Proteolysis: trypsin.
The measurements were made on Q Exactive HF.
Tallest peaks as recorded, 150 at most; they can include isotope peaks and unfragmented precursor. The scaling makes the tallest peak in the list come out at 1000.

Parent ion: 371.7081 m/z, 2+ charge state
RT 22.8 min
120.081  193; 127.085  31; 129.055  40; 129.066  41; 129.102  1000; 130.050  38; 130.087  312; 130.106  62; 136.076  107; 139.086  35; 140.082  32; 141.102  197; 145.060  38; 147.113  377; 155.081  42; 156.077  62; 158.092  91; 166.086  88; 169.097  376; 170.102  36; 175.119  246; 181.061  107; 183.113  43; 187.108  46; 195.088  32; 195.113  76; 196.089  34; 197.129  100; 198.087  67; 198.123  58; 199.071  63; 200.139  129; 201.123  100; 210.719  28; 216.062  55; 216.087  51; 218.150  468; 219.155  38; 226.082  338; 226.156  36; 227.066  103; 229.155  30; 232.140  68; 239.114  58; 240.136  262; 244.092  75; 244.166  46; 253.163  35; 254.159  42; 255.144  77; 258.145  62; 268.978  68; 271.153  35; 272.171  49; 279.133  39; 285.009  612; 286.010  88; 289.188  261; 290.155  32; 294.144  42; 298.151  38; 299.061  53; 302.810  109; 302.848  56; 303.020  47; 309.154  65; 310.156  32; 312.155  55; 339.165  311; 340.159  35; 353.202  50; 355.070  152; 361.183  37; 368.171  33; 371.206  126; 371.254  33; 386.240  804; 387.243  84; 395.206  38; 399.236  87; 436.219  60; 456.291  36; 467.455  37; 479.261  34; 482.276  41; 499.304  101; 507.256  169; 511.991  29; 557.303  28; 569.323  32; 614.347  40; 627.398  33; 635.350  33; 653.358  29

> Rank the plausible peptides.
QDIPAAK
Match confidence: 99%

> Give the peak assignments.
129.102	y1-H2O
386.240	y4
218.150	y2
147.113	y1
226.082	b2-H2O
130.087	y1-NH3
339.165	b3-H2O
240.136	int. PAA
289.188	y3
507.256	b5-H2O
200.139	y2-H2O
227.066	b2-NH3
201.123	y2-NH3
387.243	y4 isotope
244.092	b2
130.106	y1-H2O isotope
436.219	b4-H2O
614.347	y6
219.155	y2 isotope